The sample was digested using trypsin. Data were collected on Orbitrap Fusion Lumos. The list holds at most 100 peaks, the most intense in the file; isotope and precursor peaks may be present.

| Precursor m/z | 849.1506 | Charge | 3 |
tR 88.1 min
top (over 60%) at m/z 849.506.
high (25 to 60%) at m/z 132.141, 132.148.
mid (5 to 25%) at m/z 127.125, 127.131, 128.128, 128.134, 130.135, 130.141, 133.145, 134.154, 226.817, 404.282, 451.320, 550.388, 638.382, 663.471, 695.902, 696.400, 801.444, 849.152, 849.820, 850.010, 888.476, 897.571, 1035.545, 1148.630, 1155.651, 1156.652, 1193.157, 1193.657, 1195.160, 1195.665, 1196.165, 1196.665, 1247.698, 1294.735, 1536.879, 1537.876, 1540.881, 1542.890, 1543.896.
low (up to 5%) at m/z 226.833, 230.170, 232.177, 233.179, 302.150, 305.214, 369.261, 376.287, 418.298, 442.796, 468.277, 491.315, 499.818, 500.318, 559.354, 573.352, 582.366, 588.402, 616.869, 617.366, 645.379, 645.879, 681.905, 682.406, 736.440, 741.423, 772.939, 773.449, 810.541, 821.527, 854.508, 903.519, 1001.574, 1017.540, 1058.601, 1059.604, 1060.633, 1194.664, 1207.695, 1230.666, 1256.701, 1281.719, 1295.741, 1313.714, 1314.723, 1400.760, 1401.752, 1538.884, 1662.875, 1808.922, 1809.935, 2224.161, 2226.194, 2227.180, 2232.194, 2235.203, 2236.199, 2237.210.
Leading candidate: (tmtpro)-K(tmtpro)FNFSGTPGFLIN(-nh3)GVSLR - 0.65
Fragment matches: 127.125 = tag reporter, 127.131 = tag reporter, 128.128 = tag reporter, 128.134 = tag reporter, 130.135 = tag reporter, 130.141 = tag reporter, 132.141 = tag reporter, 132.148 = tag reporter, 133.145 = tag reporter, 134.154 = tag reporter, 302.150 = PGF internal, 305.214 = whole tag, 369.261 = b1²⁺, 442.796 = b2²⁺, 499.818 = b3²⁺, 500.318 = b3²⁺ M+1, 573.352 = b4²⁺, 616.869 = b5²⁺, 617.366 = b5²⁺ M+1, 645.379 = b6²⁺, 645.879 = b6²⁺ M+1, 695.902 = b7²⁺, 696.400 = b7²⁺ M+1, 741.423 = y7, 772.939 = b9²⁺, 849.152 = precursor³⁺, 854.508 = y8, 1001.574 = y9, 1058.601 = y10, 1059.604 = y10 M+1, 1155.651 = y11, 1156.652 = y11 M+1, 1256.701 = y12, 1313.714 = y13, 1314.723 = y13 M+1, 1400.760 = y14, 1401.752 = y14 M+1, 1808.922 = y17, 1809.935 = y17 M+1